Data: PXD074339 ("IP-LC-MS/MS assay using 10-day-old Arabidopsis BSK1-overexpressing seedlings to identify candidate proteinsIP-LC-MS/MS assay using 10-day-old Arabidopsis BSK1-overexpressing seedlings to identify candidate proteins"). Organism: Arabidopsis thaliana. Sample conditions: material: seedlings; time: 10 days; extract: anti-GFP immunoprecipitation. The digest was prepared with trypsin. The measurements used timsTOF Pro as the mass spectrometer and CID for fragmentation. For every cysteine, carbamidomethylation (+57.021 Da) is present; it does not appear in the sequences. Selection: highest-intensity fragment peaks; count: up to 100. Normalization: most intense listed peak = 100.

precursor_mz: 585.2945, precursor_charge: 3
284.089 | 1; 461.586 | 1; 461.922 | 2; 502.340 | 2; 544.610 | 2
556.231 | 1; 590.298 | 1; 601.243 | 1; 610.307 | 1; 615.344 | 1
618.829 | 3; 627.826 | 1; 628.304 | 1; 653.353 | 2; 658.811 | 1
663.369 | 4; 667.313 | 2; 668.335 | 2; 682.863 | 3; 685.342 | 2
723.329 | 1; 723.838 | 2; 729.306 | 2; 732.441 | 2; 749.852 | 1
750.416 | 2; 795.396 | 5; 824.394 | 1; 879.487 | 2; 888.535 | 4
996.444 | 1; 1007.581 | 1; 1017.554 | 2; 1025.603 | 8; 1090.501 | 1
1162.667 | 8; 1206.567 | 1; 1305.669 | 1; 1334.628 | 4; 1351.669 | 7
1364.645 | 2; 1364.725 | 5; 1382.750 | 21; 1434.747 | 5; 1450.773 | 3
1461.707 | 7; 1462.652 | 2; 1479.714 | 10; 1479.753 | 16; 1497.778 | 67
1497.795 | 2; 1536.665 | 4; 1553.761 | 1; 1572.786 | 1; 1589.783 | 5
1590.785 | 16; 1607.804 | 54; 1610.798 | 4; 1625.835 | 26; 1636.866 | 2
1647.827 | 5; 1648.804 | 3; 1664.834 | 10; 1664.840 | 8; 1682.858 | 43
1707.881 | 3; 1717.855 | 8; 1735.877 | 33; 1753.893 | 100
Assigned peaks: {"y4": 502.34, "y6": 732.44, "y7": 888.54, "y8": 1025.60, "y9": 1162.67, "y10 2+": 663.37, "y11": 1382.75, "y12": 1497.78, "y13": 1625.84, "y14": 1682.86, "b7": 729.31, "b13": 1479.71, "y8-H2O": 1007.58, "y11-H2O": 1364.73, "y11-H2O 2+": 682.86, "y12-H2O": 1479.75, "y13-H2O": 1607.80, "y14-H2O": 1664.83, "b13-NH3": 1462.65, "b14-H2O": 1589.78, "b14-NH3": 1590.79, "b14-H2O 2+": 795.40, "precursor": 1753.89}
Top hit: AGQN[Deamidated]GYHHRTELNKK (probable, 95%)
Modified residues: deamidation on N4; Chemical formula: C74H116N26O24; Calculated monoisotopic mass: 1752.8656 Da; Precursor error: -2.2 ppm; Bonds covered: 11 of 14; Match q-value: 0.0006; Residues the ladder does not order: T10-E11, L12-N13